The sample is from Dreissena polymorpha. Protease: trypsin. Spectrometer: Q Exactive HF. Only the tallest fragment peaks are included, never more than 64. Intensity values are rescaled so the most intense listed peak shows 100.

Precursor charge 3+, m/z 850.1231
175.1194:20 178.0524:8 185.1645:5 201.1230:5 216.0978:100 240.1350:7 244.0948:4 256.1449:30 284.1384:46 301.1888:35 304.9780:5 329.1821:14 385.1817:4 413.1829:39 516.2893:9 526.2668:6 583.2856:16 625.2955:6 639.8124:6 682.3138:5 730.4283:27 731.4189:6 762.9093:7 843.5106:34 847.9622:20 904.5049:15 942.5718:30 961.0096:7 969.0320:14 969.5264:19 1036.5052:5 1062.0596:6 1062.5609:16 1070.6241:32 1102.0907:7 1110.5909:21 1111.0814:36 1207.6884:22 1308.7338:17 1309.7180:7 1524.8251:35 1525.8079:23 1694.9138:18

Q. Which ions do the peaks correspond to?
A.
mz,ion
175.1194,y1 +R
516.2893,y4 +NNL
730.4283,y6 +TL
843.5106,y7 +L
942.5718,y8 +V
1070.6241,y9 +Q
1207.6884,y10 +H
1308.7338,y11 +T
1524.8251,y13 +SE
762.9093,y13²⁺
1694.9138,y15 +GI
847.9622,y15²⁺
904.5049,y16²⁺ +L
969.0320,y17²⁺ +E
1062.0596,y18²⁺ +W
1110.5909,y19²⁺ +P
216.0978,b3 +SAG
329.1821,b4 +L
1102.0907,y19-NH3²⁺
301.1888,a4
201.1230,int(IS)
256.1449,int(PW-CO)
284.1384,int(PW)
413.1829,int(PWE)
526.2668,int(LPWE)
583.2856,int(PWELG)
969.5264,y17²⁺ M+1

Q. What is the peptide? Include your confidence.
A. SAGLPWELGISETHQVLTLNNLR
Reliability: 99%